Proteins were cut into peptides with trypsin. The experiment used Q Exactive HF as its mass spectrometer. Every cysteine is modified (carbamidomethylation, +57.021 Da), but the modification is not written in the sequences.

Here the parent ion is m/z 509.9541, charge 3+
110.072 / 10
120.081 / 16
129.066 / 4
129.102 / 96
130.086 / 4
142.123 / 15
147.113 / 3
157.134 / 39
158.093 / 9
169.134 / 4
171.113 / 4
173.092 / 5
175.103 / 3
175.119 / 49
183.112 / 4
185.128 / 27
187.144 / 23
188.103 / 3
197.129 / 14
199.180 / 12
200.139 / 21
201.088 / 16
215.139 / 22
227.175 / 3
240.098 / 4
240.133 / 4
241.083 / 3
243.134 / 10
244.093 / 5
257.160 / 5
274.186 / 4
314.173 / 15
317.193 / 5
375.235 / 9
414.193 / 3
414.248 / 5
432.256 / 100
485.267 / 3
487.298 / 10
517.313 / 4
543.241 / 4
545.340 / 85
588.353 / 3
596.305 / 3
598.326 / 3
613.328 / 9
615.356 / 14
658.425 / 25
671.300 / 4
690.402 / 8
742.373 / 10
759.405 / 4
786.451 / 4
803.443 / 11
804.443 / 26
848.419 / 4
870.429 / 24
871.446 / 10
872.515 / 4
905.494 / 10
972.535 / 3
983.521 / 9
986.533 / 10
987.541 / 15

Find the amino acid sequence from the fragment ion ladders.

Precursor m/z 509.9541 at 3+ works out to 1526.840 Da neutral mass.

y series from the C-terminal end, starting value H2O + H+ (19.018):
y1 175.119: +156.101 = R
y2 274.186: +99.067 = V
y3 375.235: +101.049 = T
y4 432.256: +57.021 = G
y5 545.340: +113.084 = L/I
y6 658.425: +113.085 = L/I
From the last y ion up to MH+: 869.42 = an unread stretch

From a start of one proton (1.007), the b ions read from the N-terminal end:
b2 200.139: +199.132 = a gap that could be A + K
b ion 485.267: +285.128 = a gap that could be E + R, or V + W
b ion 613.328: +128.061 = Q
b ion 742.373: +129.045 = E
b ion 870.429: +128.056 = Q
b ion 983.521: +113.092 = L/I

From these steps alone: <199.132><285.128>QEQLLGTVR. Mass does not tell L from I, so L stands for either.

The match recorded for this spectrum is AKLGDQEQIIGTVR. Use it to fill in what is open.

Gap 199.132 -> AK (199.132)
Gap 285.128 -> LGD (285.132)
Whole peptide: calculated 1526.842 Da, measured 1526.840.

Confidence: 99%
Assignments: y1 = 175.119, y2 = 274.186, y3 = 375.235, y4 = 432.256, y5 = 545.340, y6 = 658.425, b2 = 200.139, b5 = 485.267, b6 = 613.328, b7 = 742.373, b8 = 870.429, b9 = 983.521, y1-NH3 = 158.093, y2-NH3 = 257.160, y4-H2O = 414.248, b2-NH3 = 183.112, b6-NH3 = 596.305, int(LG) = 171.113, int(II-CO) = 199.180, int(II) = 227.175, int(DQ) = 244.093